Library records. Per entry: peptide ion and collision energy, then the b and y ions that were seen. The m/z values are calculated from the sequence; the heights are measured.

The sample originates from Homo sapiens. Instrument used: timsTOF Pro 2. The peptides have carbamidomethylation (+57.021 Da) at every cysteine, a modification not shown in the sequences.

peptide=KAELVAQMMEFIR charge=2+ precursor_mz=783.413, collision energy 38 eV
288.2030 : 9 y2
329.1819 : 24 b3
435.2714 : 54 y3
442.2660 : 29 b4
541.3344 : 100 b5
564.3140 : 10 y4
612.3715 : 30 b6
740.4301 : 9 b7
826.3950 : 8 y6
871.4706 : 20 b8
954.4536 : 39 y7
1002.5111 : 64 b9
1025.4907 : 23 y8
1124.5591 : 50 y9
1237.6432 : 32 y10

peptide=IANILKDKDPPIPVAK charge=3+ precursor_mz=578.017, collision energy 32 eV
218.1499 : 38 y2
299.1714 : 25 b3
317.2183 : 23 y3
361.2340 : 35 y7^2
412.2554 : 20 b4
414.2711 : 75 y4
506.2953 : 57 b9^2
525.3395 : 45 b5
527.3552 : 38 y5
603.3481 : 27 b11^2
604.3559 : 18 y11^2
624.4079 : 84 y6
660.8979 : 36 y12^2
717.4399 : 25 y13^2
721.4607 : 100 y7
768.4614 : 21 b7
774.4614 : 79 y14^2
809.9800 : 35 y15^2
836.4876 : 15 y8
964.5826 : 42 y9
1011.5833 : 8 b9
1079.6095 : 24 y10
1108.6361 : 8 b10
1205.6888 : 40 b11
1207.7045 : 21 y11
1320.7886 : 16 y12

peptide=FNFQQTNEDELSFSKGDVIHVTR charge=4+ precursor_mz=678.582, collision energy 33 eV
256.6506 : 61 y4^2
375.2350 : 44 y3
409.1870 : 100 b3
448.7511 : 73 y8^2
512.2939 : 81 y4
512.7985 : 16 y9^2
537.2456 : 73 b4
556.3146 : 39 y10^2
625.3780 : 18 y5
629.8488 : 42 y11^2
665.3042 : 85 b5
673.3647 : 94 y12^2
724.4464 : 77 y6
729.9068 : 89 y13^2
794.4281 : 82 y14^2
839.4734 : 50 y7
896.4948 : 98 y8
973.4843 : 19 y17^2
1024.0082 : 48 y18^2
1258.6903 : 65 y11
1345.7223 : 16 y12

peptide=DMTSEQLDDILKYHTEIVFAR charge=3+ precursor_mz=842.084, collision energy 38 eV
348.1224 : 64 b3
393.2245 : 35 y3
564.1970 : 68 b5
802.9434 : 81 y13^2
835.4672 : 29 y7
860.4568 : 43 y14^2
972.5261 : 14 y8
981.0282 : 100 y16^2
1045.5494 : 38 y17^2
1089.0656 : 30 y18^2
1135.5895 : 61 y9
1139.5894 : 39 y19^2

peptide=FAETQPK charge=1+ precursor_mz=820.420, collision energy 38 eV
219.1128 : 18 b2
244.1656 : 20 y2
348.1554 : 17 b3
372.2242 : 66 y3
449.2031 : 42 b4
473.2718 : 79 y4
577.2617 : 35 b5
602.3144 : 100 y5